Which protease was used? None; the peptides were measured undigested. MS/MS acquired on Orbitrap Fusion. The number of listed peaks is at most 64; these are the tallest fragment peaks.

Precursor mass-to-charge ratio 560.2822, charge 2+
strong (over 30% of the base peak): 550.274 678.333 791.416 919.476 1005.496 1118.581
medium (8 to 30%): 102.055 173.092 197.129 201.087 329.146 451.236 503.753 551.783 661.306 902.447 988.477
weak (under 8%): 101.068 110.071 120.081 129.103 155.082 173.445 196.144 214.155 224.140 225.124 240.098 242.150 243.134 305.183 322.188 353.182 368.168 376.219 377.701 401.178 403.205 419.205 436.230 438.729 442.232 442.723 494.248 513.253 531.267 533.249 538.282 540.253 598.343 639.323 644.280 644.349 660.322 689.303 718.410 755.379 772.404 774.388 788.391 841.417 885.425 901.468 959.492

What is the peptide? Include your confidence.
  AEQLQNNRF (secure, 99%)

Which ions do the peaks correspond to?
| m/z | ion |
|---|---|
| 791.416 | y(6) |
| 678.333 | y(5) |
| 919.476 | y(7) |
| 550.274 | y(4) |
| 902.447 | y(7)-NH3 |
| 173.092 | a(2) |
| 201.087 | b(2) |
| 661.306 | y(5)-NH3 |
| 329.146 | b(3) |
| 102.055 | immonium E |
| 436.230 | y(3) |
| 774.388 | y(6)-NH3 |
| 533.249 | y(4)-NH3 |
| 214.155 | internal QL-CO |
| 242.150 | internal QL |
| 513.253 | internal QNNR |
| 120.081 | immonium F |
| 322.188 | y(2) |
| 419.205 | y(3)-NH3 |
| 442.232 | b(4) |

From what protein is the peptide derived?
Probable E3 ubiquitin-protein ligase HECTD4 (HECTD4, Q9Y4D8), residues 384 to 392.

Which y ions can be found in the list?
y2, y3, y4, y5, y6 and y7.

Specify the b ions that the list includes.
b2, b3 and b4.

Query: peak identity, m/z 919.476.
m/z: 919.476 | Ion: y(7) | Description: the last 7 residues (QLQNNRF), charge 1+